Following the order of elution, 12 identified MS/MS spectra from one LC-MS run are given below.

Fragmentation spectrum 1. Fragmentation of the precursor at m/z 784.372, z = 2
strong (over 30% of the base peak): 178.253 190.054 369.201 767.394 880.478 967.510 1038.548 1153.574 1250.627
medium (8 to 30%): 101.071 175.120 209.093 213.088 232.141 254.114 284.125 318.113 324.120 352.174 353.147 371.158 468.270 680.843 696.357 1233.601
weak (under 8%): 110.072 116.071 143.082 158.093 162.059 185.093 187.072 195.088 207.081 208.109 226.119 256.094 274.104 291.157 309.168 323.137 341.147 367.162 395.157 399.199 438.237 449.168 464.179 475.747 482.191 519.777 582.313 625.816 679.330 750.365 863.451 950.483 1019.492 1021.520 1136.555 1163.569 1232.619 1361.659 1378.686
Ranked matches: {"[+42.0106]-M[+15.9949]QPDASIANNVHGR": 0.99}
Peak annotations:
- 101.071: Imm-Q
- 110.072: Imm-H
- 158.093: y1-17
- 162.059: a1
- 175.120: y1
- 185.093: internal-PD-28
- 187.072: internal-DA
- 190.054: b1
- 195.088: internal-HG
- 213.088: internal-PD
- 226.119: internal-QP
- 232.141: y2
- 254.114: b2-64
- 256.094: internal-DAS-18
- 274.104: internal-DAS
- 284.125: internal-PDA
- 318.113: b2
- 341.147: internal-QPD
- 352.174: y3-17
- 369.201: y3
- 371.158: internal-PDAS
- 399.199: internal-ANNV
- 468.270: y4
- 475.747: y9-17^2
- 519.777: y10^2
- 582.313: y5
- 625.816: y12^2
- 679.330: y6-17
- 680.843: y13-18^2
- 696.357: y6
- 750.365: y7-17
- 767.394: y7
- 863.451: y8-17
- 880.478: y8
- 950.483: y9-17
- 967.510: y9
- 1021.520: y10-17
- 1038.548: y10
- 1136.555: y11-17
- 1153.574: y11
- 1232.619: y12-18
- 1233.601: y12-17
- 1250.627: y12
- 1361.659: y13-17
- 1378.686: y13

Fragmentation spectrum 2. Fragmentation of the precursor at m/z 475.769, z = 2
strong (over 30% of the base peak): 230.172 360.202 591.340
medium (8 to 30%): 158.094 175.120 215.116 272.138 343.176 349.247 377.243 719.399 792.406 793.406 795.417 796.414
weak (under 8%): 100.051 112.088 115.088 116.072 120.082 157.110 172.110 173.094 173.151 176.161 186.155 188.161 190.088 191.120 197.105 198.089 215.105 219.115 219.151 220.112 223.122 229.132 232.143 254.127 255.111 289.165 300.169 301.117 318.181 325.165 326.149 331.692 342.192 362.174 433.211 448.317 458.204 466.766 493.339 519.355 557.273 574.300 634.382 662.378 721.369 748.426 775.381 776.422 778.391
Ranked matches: {"[+229.1629]-FVDAGGR": 0.98}
Peak annotations:
- 112.088: Imm-R-17
- 120.082: Imm-F
- 157.110: y1-18
- 158.094: y1-17
- 175.120: y1
- 215.105: internal-VD
- 215.116: y2-17
- 230.172: whole tag
- 232.143: y2
- 272.138: y3-17
- 289.165: y3
- 301.117: internal-DAGG
- 342.192: y4-18
- 343.176: y4-17
- 349.247: a1
- 360.202: y4
- 377.243: b1
- 448.317: a2
- 458.204: y5-17
- 466.766: precursor-18^2
- 557.273: y6-17
- 574.300: y6
- 591.340: b3
- 634.382: a4
- 662.378: b4
- 719.399: b5
- 748.426: a6
- 776.422: b6

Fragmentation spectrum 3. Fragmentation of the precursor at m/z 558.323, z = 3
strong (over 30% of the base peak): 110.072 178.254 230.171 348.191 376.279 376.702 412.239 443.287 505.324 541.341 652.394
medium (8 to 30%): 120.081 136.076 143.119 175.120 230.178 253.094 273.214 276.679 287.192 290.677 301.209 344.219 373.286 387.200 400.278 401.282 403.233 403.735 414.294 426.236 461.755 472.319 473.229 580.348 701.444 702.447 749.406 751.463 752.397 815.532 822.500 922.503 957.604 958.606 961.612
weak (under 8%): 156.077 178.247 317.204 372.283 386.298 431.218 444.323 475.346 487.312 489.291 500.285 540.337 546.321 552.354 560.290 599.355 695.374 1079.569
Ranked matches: {"[+229.1629]-NVHDGVAVFEK[+229.1629]": 0.99}
Peak annotations:
- 110.072: Imm-H
- 120.081: Imm-F
- 230.171: whole tag
- 253.094: internal-HD
- 290.677: b3^2
- 344.219: b1
- 348.191: b4^2
- 376.279: y1
- 376.702: b5^2
- 426.236: b6^2
- 443.287: b2
- 461.755: b7^2
- 487.312: y2-18
- 505.324: y2
- 552.354: a3
- 580.348: b3
- 652.394: y3
- 695.374: b4
- 751.463: y4
- 752.397: b5
- 822.500: y5
- 922.503: b7

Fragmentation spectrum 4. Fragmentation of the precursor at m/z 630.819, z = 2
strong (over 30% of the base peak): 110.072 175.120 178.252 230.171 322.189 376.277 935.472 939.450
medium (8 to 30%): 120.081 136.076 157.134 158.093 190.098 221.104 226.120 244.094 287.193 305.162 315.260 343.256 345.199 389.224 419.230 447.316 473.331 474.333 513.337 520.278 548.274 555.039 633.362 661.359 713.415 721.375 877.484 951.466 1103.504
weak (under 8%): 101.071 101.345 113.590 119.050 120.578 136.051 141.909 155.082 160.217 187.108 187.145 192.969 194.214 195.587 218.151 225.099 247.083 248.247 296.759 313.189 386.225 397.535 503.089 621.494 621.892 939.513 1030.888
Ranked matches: {"[+229.1629]-GC[+57.0215]TLYDFR": 0.95}
Peak annotations:
- 120.081: Imm-F
- 136.076: Imm-Y
- 158.093: y1-17
- 175.120: y1
- 230.171: whole tag
- 287.193: b1
- 305.162: y2-17
- 322.189: y2
- 419.230: a2
- 520.278: a3
- 548.274: b3
- 633.362: a4
- 661.359: b4
- 939.450: b6

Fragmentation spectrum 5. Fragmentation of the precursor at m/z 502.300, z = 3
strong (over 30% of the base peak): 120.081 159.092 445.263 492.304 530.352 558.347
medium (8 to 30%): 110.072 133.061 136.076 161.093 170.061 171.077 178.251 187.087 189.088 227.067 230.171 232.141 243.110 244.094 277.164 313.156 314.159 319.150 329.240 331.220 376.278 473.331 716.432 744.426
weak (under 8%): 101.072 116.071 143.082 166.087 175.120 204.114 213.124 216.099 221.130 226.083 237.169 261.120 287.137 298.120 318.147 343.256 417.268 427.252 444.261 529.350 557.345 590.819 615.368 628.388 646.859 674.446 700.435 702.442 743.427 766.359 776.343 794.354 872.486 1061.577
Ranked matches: {"[+229.1629]-VYPITDNPK[+229.1629]": 0.90}
Peak annotations:
- 136.076: Imm-Y
- 230.171: whole tag
- 237.169: y2^2
- 329.240: b1
- 376.278: y1
- 473.331: y2
- 492.304: b2
- 674.446: a4
- 702.442: b4

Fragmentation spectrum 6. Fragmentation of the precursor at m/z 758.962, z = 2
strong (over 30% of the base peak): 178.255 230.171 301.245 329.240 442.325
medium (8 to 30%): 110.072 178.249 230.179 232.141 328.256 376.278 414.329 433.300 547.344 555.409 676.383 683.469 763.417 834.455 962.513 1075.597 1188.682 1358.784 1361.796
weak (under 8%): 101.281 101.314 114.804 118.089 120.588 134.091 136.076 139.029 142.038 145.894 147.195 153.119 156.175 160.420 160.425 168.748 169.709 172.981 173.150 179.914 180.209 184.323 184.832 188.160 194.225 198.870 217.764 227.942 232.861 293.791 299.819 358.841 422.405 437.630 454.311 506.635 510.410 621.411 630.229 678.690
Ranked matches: {"[+229.1629]-VLLQASENGK[+229.1629]": 0.99}
Peak annotations:
- 230.171: whole tag
- 301.245: a1
- 329.240: b1
- 376.278: y1
- 414.329: a2
- 433.300: y2
- 442.325: b2
- 547.344: y3
- 555.409: b3
- 676.383: y4
- 683.469: b4
- 763.417: y5
- 834.455: y6
- 962.513: y7
- 1075.597: y8
- 1188.682: y9

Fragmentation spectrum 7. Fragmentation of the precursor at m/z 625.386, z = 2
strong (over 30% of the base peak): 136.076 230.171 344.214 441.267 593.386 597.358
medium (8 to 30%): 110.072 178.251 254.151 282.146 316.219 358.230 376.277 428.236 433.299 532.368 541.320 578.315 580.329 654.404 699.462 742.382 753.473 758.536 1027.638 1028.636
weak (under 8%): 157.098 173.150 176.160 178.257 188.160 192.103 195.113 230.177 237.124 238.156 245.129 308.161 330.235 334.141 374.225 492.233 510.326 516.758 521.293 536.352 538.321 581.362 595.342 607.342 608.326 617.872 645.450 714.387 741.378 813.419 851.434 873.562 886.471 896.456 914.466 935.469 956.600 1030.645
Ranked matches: {"[+229.1629]-M[+15.9949]DLLVGK[+229.1629]": 0.90}
Peak annotations:
- 230.171: whole tag
- 376.277: y1
- 428.236: b2-64
- 433.299: y2
- 492.233: b2
- 532.368: y3
- 541.320: b3-64
- 593.386: precursor-64^2
- 645.450: y4
- 654.404: b4-64
- 753.473: b5-64
- 758.536: y5
- 873.562: y6

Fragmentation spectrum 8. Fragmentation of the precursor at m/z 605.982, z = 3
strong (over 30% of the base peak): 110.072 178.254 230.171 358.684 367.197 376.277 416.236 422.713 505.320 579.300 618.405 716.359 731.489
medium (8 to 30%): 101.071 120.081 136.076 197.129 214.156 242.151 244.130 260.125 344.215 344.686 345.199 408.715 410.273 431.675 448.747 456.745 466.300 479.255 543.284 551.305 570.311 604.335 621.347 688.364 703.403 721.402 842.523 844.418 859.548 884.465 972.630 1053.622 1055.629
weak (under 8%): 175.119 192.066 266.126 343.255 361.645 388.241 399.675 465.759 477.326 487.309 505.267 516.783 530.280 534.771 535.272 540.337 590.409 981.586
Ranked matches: {"[+229.1629]-NPEFSQYAQIYAR": 0.90}
Peak annotations:
- 101.071: Imm-Q
- 120.081: Imm-F
- 136.076: Imm-Y
- 175.119: y1
- 230.171: whole tag
- 344.215: b1
- 570.311: b3
- 721.402: y6
- 884.465: y7

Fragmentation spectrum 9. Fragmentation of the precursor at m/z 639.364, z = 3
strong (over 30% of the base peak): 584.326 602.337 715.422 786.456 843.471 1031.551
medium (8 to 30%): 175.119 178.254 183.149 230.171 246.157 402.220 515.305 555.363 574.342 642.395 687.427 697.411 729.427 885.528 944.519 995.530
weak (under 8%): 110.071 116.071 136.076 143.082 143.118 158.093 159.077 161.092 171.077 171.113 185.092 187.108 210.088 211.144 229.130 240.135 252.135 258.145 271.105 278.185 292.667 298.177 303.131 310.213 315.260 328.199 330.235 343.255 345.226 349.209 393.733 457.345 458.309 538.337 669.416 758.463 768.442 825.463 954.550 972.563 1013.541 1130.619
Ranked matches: {"[+229.1629]-GDLSIAVSTGGSSPIVAR": 0.99}
Peak annotations:
- 143.118: internal-AV-28
- 158.093: y1-17
- 159.077: internal-TG
- 171.113: internal-AV
- 175.119: y1
- 183.149: internal-PI-28
- 185.092: internal-SP
- 187.108: internal-VS
- 211.144: internal-PI
- 229.130: y2-17
- 230.171: whole tag
- 240.135: internal-AVS-18
- 246.157: y2
- 258.145: internal-AVS
- 278.185: y5^2
- 298.177: internal-SPI
- 303.131: internal-STGG
- 310.213: internal-PIV
- 328.199: y3-17
- 345.226: y3
- 402.220: b2
- 458.309: y4
- 515.305: b3
- 538.337: y5-17
- 555.363: y5
- 574.342: a4
- 584.326: b4-18
- 602.337: b4
- 642.395: y6
- 687.427: a5
- 697.411: b5-18
- 715.422: b5
- 729.427: y7
- 758.463: a6
- 768.442: b6-18
- 786.456: b6
- 825.463: y9-18
- 843.471: y9
- 885.528: b7
- 944.519: y10
- 954.550: b8-18
- 972.563: b8
- 1013.541: y11-18
- 1031.551: y11
- 1130.619: b10

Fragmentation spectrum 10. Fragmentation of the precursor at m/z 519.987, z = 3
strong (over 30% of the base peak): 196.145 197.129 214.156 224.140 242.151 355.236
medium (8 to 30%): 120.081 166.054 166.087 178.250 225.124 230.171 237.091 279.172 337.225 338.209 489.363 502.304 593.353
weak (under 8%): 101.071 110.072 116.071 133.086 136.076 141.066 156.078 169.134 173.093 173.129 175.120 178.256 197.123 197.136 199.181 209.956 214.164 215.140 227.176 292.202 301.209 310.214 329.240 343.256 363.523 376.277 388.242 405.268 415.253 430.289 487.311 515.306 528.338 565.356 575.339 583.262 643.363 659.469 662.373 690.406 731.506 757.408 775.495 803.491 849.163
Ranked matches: {"[+229.1629]-GAGLDNAAGLLK[+229.1629]": 0.90}
Peak annotations:
- 230.171: whole tag
- 376.277: y1
- 415.253: b3
- 489.363: y2
- 528.338: b4
- 643.363: b5
- 659.469: y4
- 757.408: b6

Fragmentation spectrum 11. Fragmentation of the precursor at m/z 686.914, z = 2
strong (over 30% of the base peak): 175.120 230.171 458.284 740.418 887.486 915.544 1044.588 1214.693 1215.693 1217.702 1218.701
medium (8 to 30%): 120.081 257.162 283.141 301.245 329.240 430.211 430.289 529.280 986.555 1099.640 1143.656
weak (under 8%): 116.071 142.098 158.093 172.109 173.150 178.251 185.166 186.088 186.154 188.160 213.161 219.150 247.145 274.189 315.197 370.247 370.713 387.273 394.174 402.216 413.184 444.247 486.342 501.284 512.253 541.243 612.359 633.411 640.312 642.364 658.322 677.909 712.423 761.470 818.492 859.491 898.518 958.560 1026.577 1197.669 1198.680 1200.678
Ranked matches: {"[+229.1629]-VEPGQFVIVR": 0.99}
Peak annotations:
- 120.081: Imm-F
- 158.093: y1-17
- 175.120: y1
- 185.166: internal-VI-28
- 186.088: internal-GQ
- 213.161: internal-VI
- 219.150: internal-FV-28
- 230.171: whole tag
- 247.145: internal-FV
- 257.162: y2-17
- 274.189: y2
- 283.141: internal-PGQ
- 301.245: a1
- 329.240: b1
- 370.247: y3-17
- 387.273: y3
- 430.211: internal-PGQF
- 430.289: a2
- 458.284: b2
- 486.342: y4
- 529.280: internal-PGQFV
- 612.359: b4
- 633.411: y5
- 642.364: internal-PGQFVI
- 677.909: precursor-18^2
- 712.423: a5
- 740.418: b5
- 761.470: y6
- 818.492: y7
- 859.491: a6
- 887.486: b6
- 898.518: y8-17
- 915.544: y8
- 958.560: a7
- 986.555: b7
- 1026.577: y9-18
- 1044.588: y9
- 1099.640: b8

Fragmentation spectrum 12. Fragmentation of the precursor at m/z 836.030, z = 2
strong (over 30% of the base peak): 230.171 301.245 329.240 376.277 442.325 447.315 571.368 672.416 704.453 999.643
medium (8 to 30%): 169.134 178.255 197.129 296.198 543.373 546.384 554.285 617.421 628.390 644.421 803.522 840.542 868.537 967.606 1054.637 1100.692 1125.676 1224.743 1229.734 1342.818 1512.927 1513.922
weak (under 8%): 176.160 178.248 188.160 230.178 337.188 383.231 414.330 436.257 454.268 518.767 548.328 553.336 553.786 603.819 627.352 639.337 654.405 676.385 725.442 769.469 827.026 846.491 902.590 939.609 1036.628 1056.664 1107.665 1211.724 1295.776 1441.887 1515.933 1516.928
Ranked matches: {"[+229.1629]-VIETPVVSAVAK[+229.1629]": 0.99}
Peak annotations:
- 169.134: internal-PV-28
- 197.129: internal-PV
- 230.171: whole tag
- 296.198: internal-PVV
- 301.245: a1
- 329.240: b1
- 376.277: y1
- 383.231: internal-PVVS
- 414.330: a2
- 442.325: b2
- 447.315: y2
- 454.268: internal-PVVSA
- 543.373: a3
- 546.384: y3
- 553.336: internal-PVVSAV
- 571.368: b3
- 617.421: y4
- 644.421: a4
- 654.405: b4-18
- 672.416: b4
- 704.453: y5
- 769.469: b5
- 803.522: y6
- 827.026: precursor-18^2
- 840.542: a6
- 868.537: b6
- 902.590: y7
- 939.609: a7
- 967.606: b7
- 999.643: y8
- 1036.628: b8-18
- 1054.637: b8
- 1100.692: y9
- 1107.665: b9-18
- 1125.676: b9
- 1211.724: y10-18
- 1224.743: b10
- 1229.734: y10
- 1295.776: b11
- 1342.818: y11

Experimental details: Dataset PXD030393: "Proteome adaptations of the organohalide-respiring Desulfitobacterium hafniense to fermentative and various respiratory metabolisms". Biological source: Desulfitobacterium hafniense DCB-2. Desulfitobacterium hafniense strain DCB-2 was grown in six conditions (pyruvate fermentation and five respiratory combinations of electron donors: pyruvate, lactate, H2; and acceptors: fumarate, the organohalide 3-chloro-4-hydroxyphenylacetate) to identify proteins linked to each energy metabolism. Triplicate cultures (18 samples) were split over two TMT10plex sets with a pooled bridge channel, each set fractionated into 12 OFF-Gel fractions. Experimental condition: strain: DCB-2; material: cells; extract: OFF-Gel peptide fraction; fraction: 04. Protease used: trypsin. Instrument: Orbitrap Fusion Lumos (fragmentation by HCD).